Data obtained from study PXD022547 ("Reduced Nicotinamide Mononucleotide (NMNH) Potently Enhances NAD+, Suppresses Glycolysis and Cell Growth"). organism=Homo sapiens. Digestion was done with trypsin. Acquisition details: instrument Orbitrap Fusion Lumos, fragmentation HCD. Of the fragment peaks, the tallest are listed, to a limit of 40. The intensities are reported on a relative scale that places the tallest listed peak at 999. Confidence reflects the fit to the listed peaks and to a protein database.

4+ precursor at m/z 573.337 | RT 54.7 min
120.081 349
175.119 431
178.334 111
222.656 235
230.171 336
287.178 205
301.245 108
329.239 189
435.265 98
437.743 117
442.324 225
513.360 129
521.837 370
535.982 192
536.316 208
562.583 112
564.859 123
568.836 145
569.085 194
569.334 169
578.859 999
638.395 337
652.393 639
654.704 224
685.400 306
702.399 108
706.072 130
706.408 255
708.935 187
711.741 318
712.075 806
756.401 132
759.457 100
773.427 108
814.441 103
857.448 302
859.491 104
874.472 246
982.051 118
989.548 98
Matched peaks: {"y1+": 175.12, "y3++": 222.66, "y4++": 287.18, "y6+": 773.43, "y7+": 874.47, "y7++": 437.74, "y11+++": 535.98, "y15+++": 654.70, "b1+": 329.24, "b2+": 442.32, "b3+": 513.36, "b6++": 521.84, "b7++": 578.86, "b8++": 652.39, "b9++": 708.94, "b10++": 759.46, "b15+++": 706.07, "y6-NH3+": 756.40, "y7-NH3+": 857.45, "a1+": 301.25, "precursor-H2O++++": 568.84, "precursor-NH3++++": 569.09, "Imm-F": 120.08, "intact tag": 230.17, "y11+++ iso1": 536.32, "precursor-NH3++++ iso1": 569.33, "b15+++ iso1": 706.41}
Call: (tmt)-VLAGDK(tmt)NFITAEELRR (prob. 99%)
Mods: a TMT 6/10/11-plex tag on the N-terminus and a TMT 6/10/11-plex tag on K6
Molecular formula: C96[13C]8H174N26[15N]2O29
Share of listed intensity explained: 72%
Cleavages seen: 12 of 15
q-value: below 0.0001
Protein's organism: Homo sapiens
Observed mass: 2289.319 Da
Order taken from the database: G4-D5, A11-E12, L14-R15